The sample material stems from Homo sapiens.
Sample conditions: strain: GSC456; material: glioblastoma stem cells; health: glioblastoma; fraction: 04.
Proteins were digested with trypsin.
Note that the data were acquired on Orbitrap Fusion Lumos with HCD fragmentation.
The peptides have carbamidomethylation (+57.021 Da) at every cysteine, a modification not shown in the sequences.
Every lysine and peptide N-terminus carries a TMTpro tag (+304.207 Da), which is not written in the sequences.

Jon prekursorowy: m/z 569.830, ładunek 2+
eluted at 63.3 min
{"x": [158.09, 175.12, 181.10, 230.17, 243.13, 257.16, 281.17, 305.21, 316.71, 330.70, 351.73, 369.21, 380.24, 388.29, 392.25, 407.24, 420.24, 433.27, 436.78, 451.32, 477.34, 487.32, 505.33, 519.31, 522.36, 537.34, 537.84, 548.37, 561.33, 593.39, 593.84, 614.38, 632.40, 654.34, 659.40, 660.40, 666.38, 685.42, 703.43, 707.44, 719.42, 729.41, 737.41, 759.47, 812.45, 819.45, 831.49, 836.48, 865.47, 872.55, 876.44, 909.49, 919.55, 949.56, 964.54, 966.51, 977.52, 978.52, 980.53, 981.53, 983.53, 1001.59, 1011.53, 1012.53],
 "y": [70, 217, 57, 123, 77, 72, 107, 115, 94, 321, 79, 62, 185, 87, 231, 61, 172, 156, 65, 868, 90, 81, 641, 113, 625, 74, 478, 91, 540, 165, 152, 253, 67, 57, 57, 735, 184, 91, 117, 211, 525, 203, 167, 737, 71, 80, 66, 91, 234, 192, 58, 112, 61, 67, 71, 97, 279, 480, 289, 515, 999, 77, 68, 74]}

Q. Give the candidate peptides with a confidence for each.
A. DVFAQVR (prob. 99%)

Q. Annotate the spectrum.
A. 158.09 -> y1-NH3 | 175.12 -> y1 | 257.16 -> y2-NH3 | 305.21 -> intact tag | 392.25 -> a1 | 420.24 -> b1 | 519.31 -> b2 | 666.38 -> b3 | 719.42 -> y6 | 737.41 -> b4 | 865.47 -> b5 | 964.54 -> b6
Likely co-fragmented peptide: QQVVLENAAK (3+, m/z 570.01): 451.32 -> y1 | 522.36 -> y2 | 561.33 -> b2 | 593.39 -> y3 | 660.40 -> b3 | 707.44 -> y4 | 759.47 -> b4 | 836.48 -> y5 | 872.55 -> b5 | 949.56 -> y6 | 1001.59 -> b6